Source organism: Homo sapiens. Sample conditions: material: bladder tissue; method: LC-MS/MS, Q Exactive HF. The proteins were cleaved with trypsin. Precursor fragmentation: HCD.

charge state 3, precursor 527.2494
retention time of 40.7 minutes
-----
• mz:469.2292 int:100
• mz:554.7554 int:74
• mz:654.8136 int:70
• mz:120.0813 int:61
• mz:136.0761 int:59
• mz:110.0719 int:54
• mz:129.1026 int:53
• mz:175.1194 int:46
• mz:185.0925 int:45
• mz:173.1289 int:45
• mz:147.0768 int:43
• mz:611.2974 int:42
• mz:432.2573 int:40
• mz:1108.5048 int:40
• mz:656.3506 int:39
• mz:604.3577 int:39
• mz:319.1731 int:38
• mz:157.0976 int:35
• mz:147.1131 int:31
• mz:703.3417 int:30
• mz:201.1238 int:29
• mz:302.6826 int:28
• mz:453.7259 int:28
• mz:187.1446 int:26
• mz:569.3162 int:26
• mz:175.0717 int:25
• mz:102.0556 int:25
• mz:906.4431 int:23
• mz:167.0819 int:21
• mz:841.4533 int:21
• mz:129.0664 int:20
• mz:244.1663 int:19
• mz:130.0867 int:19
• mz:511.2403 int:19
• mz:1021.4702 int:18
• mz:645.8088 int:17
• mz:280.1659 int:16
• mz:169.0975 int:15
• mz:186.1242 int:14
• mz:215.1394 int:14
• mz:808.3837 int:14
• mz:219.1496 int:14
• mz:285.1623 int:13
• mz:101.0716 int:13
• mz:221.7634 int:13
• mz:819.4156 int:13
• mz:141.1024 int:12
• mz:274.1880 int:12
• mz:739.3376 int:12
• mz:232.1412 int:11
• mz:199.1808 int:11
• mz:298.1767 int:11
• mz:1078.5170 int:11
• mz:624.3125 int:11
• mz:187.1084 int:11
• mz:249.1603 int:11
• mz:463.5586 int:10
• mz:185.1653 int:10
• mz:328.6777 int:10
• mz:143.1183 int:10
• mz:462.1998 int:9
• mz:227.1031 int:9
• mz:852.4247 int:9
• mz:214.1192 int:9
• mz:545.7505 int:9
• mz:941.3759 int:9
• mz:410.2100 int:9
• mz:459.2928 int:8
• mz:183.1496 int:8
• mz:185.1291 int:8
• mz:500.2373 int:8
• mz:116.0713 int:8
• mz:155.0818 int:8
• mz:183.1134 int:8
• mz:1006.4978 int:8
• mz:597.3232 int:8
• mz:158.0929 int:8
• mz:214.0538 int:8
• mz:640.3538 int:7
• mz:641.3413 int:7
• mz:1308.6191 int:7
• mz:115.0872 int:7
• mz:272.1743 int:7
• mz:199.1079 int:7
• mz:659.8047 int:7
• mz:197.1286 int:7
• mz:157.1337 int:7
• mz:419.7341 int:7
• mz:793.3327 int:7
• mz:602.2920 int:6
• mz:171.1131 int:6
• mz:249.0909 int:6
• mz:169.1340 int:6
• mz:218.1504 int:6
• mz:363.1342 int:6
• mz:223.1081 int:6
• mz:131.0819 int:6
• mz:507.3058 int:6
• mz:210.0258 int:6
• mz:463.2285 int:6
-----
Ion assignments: Imm-H 110.0719 | Imm-Y 136.0761 | a2 147.0768 | internal SP-28 157.0976 | y1-17 158.0929 | internal SP-18 167.0819 | internal SL-28 173.1289 | b2 175.0717 | y1 175.1194 | internal SL-18 183.1134 | internal SP 185.0925 | internal SL 201.1238 | y2 232.1412 | internal PSL-18 280.1659 | y5^2+ 285.1623 | internal PSL 298.1767 | y3 319.1731 | y6^2+ 328.6777 | y7^2+ 410.2100 | y4 432.2573 | y8^2+ 453.7259 | y13^3+ 469.2292 | internal PSLSD 500.2373 | y9^2+ 511.2403 | y10-18^2+ 545.7505 | y10^2+ 554.7554 | y5 569.3162 | y11-18^2+ 602.2920 | y11^2+ 611.2974 | y12-18^2+ 645.8088 | y12^2+ 654.8136 | y6 656.3506 | y13^2+ 703.3417 | y7 819.4156 | y8 906.4431 | y9 1021.4702 | y10 1108.5048 | y12 1308.6191
First choice: SSPSLSDSYSHLSGR, 0.99
Mods: none; Explained intensity: 59%; Source protein: GRB10-interacting GYF protein 1 (GIGYF1, O75420); Precursor neutral mass: 1578.726 Da
Further peaks fit a co-eluting peptide: TM(+15.99)NVLAESDPGFKR (3+, m/z 527.60): b2 249.0909 | b3 363.1342 | b4 462.1998 | y4 507.3058 | y5 604.3577 | y9 1006.4978